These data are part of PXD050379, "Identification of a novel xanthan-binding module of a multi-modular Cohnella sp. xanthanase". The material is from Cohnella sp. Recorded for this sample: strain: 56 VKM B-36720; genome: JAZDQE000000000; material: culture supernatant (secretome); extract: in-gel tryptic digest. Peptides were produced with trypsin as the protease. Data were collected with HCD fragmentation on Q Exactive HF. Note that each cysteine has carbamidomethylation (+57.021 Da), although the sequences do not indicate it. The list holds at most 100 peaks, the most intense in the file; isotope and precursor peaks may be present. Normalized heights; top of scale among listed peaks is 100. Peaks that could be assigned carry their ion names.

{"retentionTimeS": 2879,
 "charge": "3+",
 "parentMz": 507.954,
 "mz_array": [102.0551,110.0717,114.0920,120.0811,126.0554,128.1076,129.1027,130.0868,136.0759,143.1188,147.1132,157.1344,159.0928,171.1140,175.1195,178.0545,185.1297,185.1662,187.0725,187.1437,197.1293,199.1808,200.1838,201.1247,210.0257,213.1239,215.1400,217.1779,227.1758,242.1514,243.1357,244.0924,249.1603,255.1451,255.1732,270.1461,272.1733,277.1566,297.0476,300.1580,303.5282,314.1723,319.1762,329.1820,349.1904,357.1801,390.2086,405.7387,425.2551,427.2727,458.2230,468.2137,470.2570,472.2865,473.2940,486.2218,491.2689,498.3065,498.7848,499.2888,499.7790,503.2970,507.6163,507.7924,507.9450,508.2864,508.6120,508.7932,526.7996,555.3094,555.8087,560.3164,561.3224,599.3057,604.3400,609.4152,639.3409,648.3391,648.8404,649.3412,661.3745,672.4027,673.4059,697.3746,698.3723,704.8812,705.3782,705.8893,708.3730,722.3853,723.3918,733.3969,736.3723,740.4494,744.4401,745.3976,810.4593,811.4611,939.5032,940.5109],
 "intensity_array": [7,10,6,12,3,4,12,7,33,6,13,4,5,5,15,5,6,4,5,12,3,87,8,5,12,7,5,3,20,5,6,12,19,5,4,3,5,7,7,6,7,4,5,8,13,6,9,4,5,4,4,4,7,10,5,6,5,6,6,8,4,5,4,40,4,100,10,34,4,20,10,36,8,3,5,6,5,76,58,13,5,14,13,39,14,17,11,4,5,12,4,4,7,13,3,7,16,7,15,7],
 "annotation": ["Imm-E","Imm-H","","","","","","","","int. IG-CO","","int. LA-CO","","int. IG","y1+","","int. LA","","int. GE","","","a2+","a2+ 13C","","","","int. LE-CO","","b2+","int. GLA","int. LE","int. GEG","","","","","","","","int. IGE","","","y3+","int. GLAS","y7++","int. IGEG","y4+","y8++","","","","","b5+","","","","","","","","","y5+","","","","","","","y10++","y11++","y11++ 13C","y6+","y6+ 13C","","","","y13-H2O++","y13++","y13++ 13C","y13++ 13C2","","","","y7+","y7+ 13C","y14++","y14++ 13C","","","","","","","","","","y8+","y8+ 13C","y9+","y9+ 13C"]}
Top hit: IIGEGLEIHGLASGR (99%)
Modified residues: none
Calculated monoisotopic mass: 1520.8311 Da
Share of listed intensity explained: 52%
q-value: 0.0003
Protein: ATP-binding cassette domain-containing protein (KB449_21915, A0ABT6TLM4)
Position in protein: 110-124